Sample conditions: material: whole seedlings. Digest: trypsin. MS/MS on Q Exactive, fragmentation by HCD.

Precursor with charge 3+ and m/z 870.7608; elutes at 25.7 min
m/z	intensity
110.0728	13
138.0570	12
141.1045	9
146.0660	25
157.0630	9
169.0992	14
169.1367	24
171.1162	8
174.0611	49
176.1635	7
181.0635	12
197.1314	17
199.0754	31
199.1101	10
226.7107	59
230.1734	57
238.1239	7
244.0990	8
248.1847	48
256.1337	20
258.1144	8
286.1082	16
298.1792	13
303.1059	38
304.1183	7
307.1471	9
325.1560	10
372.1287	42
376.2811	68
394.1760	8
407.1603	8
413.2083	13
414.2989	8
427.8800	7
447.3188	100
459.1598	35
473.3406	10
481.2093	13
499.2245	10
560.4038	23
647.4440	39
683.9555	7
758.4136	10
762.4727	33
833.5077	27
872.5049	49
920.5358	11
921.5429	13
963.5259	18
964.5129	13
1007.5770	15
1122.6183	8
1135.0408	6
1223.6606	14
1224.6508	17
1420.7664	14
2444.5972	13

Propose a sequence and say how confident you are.
[Acetyl]-MESSPASSSSPTPVTDSSADSLAK[TMT6plex], probability 0.99

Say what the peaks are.
376.2811 [y1]; 447.3188 [y2]; 560.4038 [y3]; 647.4440 [y4]; 762.4727 [y5]; 833.5077 [y6]; 920.5358 [y7]; 1007.5770 [y8]; 1122.6183 [y9]; 1223.6606 [y10]; 174.0611 [b1]; 303.1059 [b2]; 372.1287 [b3-18]; 459.1598 [b4-18]; 146.0660 [a1]; 141.1045 [internal PA-28]; 169.0992 [internal PA]; 169.1367 [internal PV-28]; 171.1162 [internal PT-28]; 197.1314 [internal PV]; 199.1101 [internal PT]; 238.1239 [internal SPA-18]; 256.1337 [internal SPA]; 286.1082 [internal ESS-18]; 298.1792 [internal TPV]; 304.1183 [internal ESS]; 413.2083 [internal PVTD]; 230.1734 [whole tag]; 1224.6508 [y10 13C]